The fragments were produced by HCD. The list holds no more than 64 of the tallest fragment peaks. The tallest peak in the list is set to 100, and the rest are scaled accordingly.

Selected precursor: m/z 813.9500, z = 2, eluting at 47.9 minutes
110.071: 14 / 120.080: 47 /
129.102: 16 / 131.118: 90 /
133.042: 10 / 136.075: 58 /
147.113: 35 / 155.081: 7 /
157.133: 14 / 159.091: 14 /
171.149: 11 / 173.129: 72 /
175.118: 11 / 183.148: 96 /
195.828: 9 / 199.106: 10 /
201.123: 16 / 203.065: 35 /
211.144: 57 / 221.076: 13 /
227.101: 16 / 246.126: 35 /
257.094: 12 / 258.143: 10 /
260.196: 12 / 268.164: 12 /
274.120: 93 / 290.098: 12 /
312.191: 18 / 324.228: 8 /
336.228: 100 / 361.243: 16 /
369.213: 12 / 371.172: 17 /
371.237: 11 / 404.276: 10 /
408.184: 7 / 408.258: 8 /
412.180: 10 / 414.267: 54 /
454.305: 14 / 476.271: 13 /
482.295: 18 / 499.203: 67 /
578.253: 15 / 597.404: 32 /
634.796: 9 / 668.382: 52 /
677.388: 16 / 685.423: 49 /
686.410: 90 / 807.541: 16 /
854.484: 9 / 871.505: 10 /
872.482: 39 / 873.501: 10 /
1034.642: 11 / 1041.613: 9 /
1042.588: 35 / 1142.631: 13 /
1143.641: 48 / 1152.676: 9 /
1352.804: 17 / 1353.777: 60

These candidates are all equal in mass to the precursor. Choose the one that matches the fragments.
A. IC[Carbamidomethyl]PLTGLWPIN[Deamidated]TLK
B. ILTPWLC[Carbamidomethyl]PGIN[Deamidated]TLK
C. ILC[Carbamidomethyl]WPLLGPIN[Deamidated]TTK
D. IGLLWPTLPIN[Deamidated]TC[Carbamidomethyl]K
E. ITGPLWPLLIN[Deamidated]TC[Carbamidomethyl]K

The answer is A, IC[Carbamidomethyl]PLTGLWPIN[Deamidated]TLK. Matching b and y ions: 12 for A, 4 for B, 1 for C, 2 for D and 5 for E.

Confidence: confident
Peaks accounted for: 129.10 (y1-H2O), 133.04 (imm C(cam)), 147.11 (y1), 159.09 (imm W), 246.13 (a2), 260.20 (y2), 274.12 (b2), 312.19 (internal PLT), 361.24 (y3), 369.21 (internal PLTG), 371.17 (b3), 476.27 (y4), 482.30 (internal PLTGL), 668.38 (y12-H2O++), 677.39 (y12++), 686.41 (y6), 854.48 (y7-H2O), 872.48 (y7), 1042.59 (y9), 1143.64 (y10), 1353.78 (y12)